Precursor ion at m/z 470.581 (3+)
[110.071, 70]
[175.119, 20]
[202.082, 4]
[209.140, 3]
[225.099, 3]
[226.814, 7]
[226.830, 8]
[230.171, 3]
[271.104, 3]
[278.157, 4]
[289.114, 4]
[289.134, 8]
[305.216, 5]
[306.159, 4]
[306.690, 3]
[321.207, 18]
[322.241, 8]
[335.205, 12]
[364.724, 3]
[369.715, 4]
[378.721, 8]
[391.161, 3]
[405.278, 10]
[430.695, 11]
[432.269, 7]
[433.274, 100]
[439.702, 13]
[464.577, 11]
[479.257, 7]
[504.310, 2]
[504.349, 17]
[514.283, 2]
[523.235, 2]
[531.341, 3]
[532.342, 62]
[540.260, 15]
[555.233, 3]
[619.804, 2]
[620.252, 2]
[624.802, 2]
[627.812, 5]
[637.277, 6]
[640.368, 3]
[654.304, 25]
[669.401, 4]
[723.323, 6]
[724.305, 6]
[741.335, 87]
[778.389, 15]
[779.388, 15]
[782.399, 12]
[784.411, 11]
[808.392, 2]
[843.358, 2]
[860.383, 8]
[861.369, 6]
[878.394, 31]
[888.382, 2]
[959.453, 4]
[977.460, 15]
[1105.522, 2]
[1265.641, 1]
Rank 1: (tmtpro)-QVHSNSFMR (99%)
Elemental formula: C54[13C]7H97N17[15N]2O17S | Intensity explained: 79% | Bonds covered: 8 of 8 | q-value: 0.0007
Peaks accounted for: imm(H) = 110.07, y1 = 175.12, internal-SN = 202.08, internal-HS = 225.10, internal-SNS-18 = 271.10, internal-SNS = 289.11, y2-17 = 289.13, cleaved tag = 305.22, y2 = 306.16, b3^2+ = 335.21, b4-18^2+ = 369.72, b4^2+ = 378.72, a1 = 405.28, y7-18^2+ = 430.70, b1 = 433.27, y7^2+ = 439.70, p-18^3+ = 464.58, b6^2+ = 479.26, a2 = 504.35, y4-17 = 523.24, b2 = 532.34, y4 = 540.26, y5-17 = 637.28, y5 = 654.30, b3 = 669.40, y6-18 = 723.32, y6-17 = 724.31, y6 = 741.34, y7-18 = 860.38, y7-17 = 861.37, y7 = 878.39, y8-18 = 959.45, y8 = 977.46

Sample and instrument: Enzymatic digestion was performed using trypsin. Instrument: Orbitrap Fusion Lumos.